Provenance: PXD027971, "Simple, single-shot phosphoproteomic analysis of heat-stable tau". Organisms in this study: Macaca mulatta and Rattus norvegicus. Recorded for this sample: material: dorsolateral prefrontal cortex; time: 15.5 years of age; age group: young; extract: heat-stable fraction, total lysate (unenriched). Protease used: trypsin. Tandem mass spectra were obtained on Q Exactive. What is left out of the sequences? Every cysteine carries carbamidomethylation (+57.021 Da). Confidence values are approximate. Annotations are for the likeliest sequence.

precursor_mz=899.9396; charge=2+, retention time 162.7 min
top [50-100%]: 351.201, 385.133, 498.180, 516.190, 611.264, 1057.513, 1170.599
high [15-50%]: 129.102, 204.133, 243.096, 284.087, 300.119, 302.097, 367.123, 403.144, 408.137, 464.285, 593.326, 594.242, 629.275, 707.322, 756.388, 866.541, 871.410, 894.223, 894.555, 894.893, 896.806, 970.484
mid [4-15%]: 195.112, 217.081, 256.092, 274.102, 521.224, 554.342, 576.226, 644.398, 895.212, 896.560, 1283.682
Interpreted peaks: 204.133 [y2], 351.201 [y3], 464.285 [y4], 593.326 [y5], 756.388 [y6], 871.410 [y7], 970.484 [y8], 1057.513 [y9], 1170.599 [y10], 1283.682 [y11], 243.096 [b2], 300.119 [b3], 516.190 [b5], 629.275 [b6], 129.102 [y1-H2O], 498.180 [b5-H2O], 611.264 [b6-H2O], 217.081 [internal DT], 256.092 [internal GDT-H2O], 274.102 [internal GDT], 284.087 [internal EGD-H2O], 302.097 [internal EGD], 403.144 [internal EGDT], 408.137 [internal DYE], 521.224 [internal DYEI]
Sequence: [Acetyl]-AEGDTLLSVDYEIFGK
How sure: 0.50
Close rivals: [Acetyl]-AEGDTLISVDYEIFGK (0.50)
Leucine and isoleucine cannot be told apart here.